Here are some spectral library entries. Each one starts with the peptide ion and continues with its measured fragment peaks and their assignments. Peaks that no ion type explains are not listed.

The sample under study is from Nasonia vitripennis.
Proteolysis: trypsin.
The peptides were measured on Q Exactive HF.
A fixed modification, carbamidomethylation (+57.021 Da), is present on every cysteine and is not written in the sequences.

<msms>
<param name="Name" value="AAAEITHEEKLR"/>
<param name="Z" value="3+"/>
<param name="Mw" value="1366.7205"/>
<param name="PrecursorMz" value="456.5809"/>
<masses>102.0550 110.0715 115.0868 143.0813 158.0924 175.1189 406.2215 513.2898 545.3389 568.8042 569.2938 577.8128 613.3287 648.8474 674.3814 811.4330 912.4791</masses>
<heights>360 247 975 741 78 302 374 479 207 283 209 379 1000 368 252 320 287</heights>
<ann>"imm(E)" "imm(H)" "a2" "b2" "y1-NH3" "y1" "y6(2+)" "y8(2+)" "y4" "y9-H2O(2+)" "y9-NH3(2+)" "y9(2+)" "y10(2+)" "y11(2+)" "y5" "y6" "y7"</ann>
</msms>
Confidence: 0.99

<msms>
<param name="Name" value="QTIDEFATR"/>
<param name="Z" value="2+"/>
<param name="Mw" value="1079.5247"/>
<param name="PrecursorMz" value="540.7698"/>
<masses>84.0449 86.0970 88.0398 101.0713 102.0554 120.0810 175.1189 187.1441 197.1283 201.1232 212.1031 215.1381 229.1182 230.1136 245.0762 276.1667 315.2016 347.2033 494.2735 531.7642 623.3159 738.3411 851.4219 952.4726</masses>
<heights>104 1000 44 108 85 217 151 219 34 60 92 100 38 42 41 37 64 49 85 218 104 196 103 31</heights>
<ann>"imm(E-H2O)" "imm(L/I)" "imm(D)" "a1" "imm(E)" "imm(F)" "y1" "int TI-CO" "int TI-H2O" "int ID-CO" "b2-H2O" "int TI" "int ID" "b2" "int DE" "y2" "a3" "y3" "y4" "parent-H2O(2+)" "y5" "y6" "y7" "y8"</ann>
</msms>
Confidence: 0.99

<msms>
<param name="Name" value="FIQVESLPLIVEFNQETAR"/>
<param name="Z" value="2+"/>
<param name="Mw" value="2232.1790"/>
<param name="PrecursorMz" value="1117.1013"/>
<masses>175.1192 200.1392 211.1073 228.1334 229.1171 233.1643 242.1492 261.1590 330.1805 339.1650 341.2179 347.2040 357.1760 389.2173 444.2106 459.2217 460.2892 470.2578 476.2469 488.2861 604.3027 617.3290 686.3499 704.3616 718.3537 799.4316 817.4416 865.4147 994.4553 1093.5244 1206.6066 1319.6891 1399.7152 1416.7434 1529.8271 1616.8632 1745.9088 1844.9884</masses>
<heights>20 29 15 46 15 63 35 58 61 20 18 23 64 207 16 23 20 21 17 52 26 42 57 48 29 44 27 63 92 149 62 33 31 1000 72 125 102 52</heights>
<ann>"y1" "int QV-CO" "int VE-H2O" "int QV" "int VE" "a2" "int IQ" "b2" "y3-NH3" "int QVE-H2O" "int IQV" "y3" "int QVE" "b3" "int QVES" "y4-NH3" "a4" "int IQVE" "y4" "b4" "y5" "b5" "b6-H2O" "b6" "y6" "b7-H2O" "b7" "y7" "y8" "y9" "y10" "y11" "y12-NH3" "y12" "y13" "y14" "y15" "y16"</ann>
</msms>
Confidence: 0.99